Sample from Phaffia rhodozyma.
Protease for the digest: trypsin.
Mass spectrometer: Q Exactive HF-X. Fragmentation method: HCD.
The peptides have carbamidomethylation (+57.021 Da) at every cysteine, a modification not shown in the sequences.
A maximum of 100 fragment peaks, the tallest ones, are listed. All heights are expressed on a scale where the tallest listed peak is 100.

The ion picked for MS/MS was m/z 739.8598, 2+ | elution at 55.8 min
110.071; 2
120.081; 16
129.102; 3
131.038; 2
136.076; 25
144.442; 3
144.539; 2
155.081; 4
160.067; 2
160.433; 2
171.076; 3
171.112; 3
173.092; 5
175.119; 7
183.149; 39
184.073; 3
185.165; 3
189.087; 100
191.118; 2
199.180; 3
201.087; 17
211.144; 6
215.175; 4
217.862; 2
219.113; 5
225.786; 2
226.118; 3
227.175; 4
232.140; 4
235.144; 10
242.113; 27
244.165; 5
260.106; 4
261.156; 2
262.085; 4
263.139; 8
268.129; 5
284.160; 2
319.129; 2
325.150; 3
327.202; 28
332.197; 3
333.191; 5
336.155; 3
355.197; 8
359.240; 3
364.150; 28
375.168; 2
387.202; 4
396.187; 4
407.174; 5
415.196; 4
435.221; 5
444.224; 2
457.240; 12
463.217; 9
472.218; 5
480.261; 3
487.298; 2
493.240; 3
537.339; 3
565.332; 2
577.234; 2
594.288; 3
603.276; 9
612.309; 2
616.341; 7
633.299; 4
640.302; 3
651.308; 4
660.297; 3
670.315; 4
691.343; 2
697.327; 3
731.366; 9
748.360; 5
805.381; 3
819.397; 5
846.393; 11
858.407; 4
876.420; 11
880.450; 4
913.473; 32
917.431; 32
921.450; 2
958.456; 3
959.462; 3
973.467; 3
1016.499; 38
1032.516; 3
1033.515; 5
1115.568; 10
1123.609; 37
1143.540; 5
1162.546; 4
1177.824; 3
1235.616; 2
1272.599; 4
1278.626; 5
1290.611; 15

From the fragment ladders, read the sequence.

Charge 2+ and m/z 739.8598 put the neutral mass of the precursor at 1477.705 Da.

Beginning at water plus a proton (19.018), read the y ions from the C-terminus:
y1 175.119: +156.101 = R
y3 359.240: +184.121 = a gap that fits A + L/I (order open)
y4 487.298: +128.058 = Q
y5 616.341: +129.043 = E
y6 731.366: +115.025 = D
y7 846.393: +115.027 = D
y8 917.431: +71.038 = A
y9 1016.499: +99.068 = V
y10 1115.568: +99.069 = V
y11 1278.626: +163.058 = Y
What is left from the last y ion to MH+: 200.09 = a gap that fits A + E (order open)

b ladder as read from the N-terminus, with a proton (1.007) as the base:
b2 201.087: +200.080 = a gap that fits A + E (order open)
b3 364.150: +163.063 = Y
b4 463.217: +99.067 = V

Putting the steps together: [gap 200.080]YVVADDEQ[gap 184.121]R. This is not a full sequence.

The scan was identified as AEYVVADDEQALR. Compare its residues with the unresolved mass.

200.080 = AE (calculated 200.080)
184.121 = AL (calculated 184.121)
Its calculated mass is 1477.705 Da, and the precursor gives 1477.705.

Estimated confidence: 99%
Matched peaks: 1016.499 is y(9) | 917.431 is y(8) | 364.150 is b(3) | 136.076 is immonium Y | 201.087 is b(2) | 846.393 is y(7) | 1115.568 is y(10) | 463.217 is b(4) | 731.366 is y(6) | 616.341 is y(5) | 175.119 is y(1) | 435.221 is a(4) | 173.092 is a(2) | 1278.626 is y(11) | 336.155 is a(3) | 359.240 is y(3) | 487.298 is y(4)